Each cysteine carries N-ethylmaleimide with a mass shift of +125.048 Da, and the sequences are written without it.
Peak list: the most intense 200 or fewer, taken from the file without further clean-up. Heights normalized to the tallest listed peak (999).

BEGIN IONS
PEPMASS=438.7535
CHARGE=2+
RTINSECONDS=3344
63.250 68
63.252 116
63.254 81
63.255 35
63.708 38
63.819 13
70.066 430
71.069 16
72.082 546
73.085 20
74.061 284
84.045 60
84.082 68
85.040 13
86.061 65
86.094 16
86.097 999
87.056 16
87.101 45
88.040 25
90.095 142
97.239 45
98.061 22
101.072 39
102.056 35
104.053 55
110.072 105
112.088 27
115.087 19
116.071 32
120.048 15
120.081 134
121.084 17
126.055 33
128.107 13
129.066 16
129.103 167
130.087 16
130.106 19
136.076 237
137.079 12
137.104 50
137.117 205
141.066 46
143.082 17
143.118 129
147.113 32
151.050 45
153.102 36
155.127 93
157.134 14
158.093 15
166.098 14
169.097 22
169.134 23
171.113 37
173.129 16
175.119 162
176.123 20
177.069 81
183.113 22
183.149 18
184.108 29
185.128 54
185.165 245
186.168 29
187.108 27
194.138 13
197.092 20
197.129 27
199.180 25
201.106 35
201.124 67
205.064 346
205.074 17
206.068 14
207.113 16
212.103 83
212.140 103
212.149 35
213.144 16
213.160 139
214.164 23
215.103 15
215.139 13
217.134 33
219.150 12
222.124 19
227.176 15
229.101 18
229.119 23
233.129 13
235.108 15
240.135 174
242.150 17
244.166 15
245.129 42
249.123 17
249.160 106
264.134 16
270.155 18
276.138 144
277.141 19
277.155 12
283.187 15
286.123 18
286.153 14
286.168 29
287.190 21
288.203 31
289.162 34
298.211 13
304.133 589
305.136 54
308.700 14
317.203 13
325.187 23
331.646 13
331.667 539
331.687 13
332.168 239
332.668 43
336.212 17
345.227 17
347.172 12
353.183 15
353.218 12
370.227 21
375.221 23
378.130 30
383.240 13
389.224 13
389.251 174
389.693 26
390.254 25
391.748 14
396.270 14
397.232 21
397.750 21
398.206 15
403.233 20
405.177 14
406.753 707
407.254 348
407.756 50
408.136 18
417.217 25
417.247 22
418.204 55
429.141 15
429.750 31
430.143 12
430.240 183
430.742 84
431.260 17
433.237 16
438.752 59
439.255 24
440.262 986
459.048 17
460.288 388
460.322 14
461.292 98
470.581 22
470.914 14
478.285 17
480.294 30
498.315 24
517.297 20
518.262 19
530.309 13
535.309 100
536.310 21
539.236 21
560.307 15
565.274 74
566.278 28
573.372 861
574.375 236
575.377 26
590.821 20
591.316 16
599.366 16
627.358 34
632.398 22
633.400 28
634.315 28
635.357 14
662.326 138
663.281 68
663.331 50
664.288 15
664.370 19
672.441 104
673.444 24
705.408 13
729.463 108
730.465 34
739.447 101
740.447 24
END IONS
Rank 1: M[Oxidation]GVLATLR
Conf.: high
Alternatives: none found
PTMs: oxidation on M1; Calculated monoisotopic mass: 875.4899 Da; Mass error: +2.9 ppm; Intensity explained: 52%; Backbone bonds with an ion: 7 of 7; Protein: Phosphoacetylglucosamine mutase (nst, Q9VTZ4); Taxon: Drosophila melanogaster; Measured neutral mass: 875.492 Da; Residues the ladder does not order: none
Peak labels: y1 175.12; y2 288.20; y3 389.25; y4 460.29; y5 573.37; y5^2+ 287.19; y6 672.44; y7 729.46; b2 205.06; b3 304.13; b4 417.22; y1-NH3 158.09; b2-CH4SO 141.07; b3-CH4SO 240.14; b3-H2O 286.12; b4-CH4SO 353.22; a1 120.05; a2 177.07; a3 276.14; a4 389.22; precursor-CH4SO^2+ 406.75; precursor-H2O^2+ 429.75; precursor-NH3^2+ 430.24; precursor^2+ 438.75; internal LA-CO 157.13; internal LA 185.13; internal VL-CO 185.17; internal TL-H2O 197.13; internal VL 213.16; internal TL 215.14; imm. V 72.08; imm. T 74.06; imm. L/I 86.10; imm. M 104.05; imm. R-NH3 112.09; imm. V iso1 73.09; imm. L/I iso1 87.10; y1 iso1 176.12; internal VL-CO iso1 186.17; b2 iso1 206.07; internal VL iso1 214.16; a3 iso1 277.14; b3 iso1 305.14; y3 iso1 390.25; precursor-CH4SO^2+ iso1 407.25; precursor-CH4SO^2+ iso2 407.76; precursor-NH3^2+ iso1 430.74; precursor^2+ iso1 439.26; y4 iso1 461.29; y5 iso1 574.38; y5 iso2 575.38; y6 iso1 673.44; y7 iso1 730.47

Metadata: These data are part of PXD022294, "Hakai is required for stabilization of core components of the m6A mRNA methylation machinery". The analysed material came from Drosophila melanogaster. Experimental condition: strain: S2R+; material: cells; silac mix: Hakai knockdown (heavy) vs lacZ control knockdown (light), forward. Digestion: trypsin. The instrument in this experiment was Q Exactive Plus; ions were fragmented by HCD.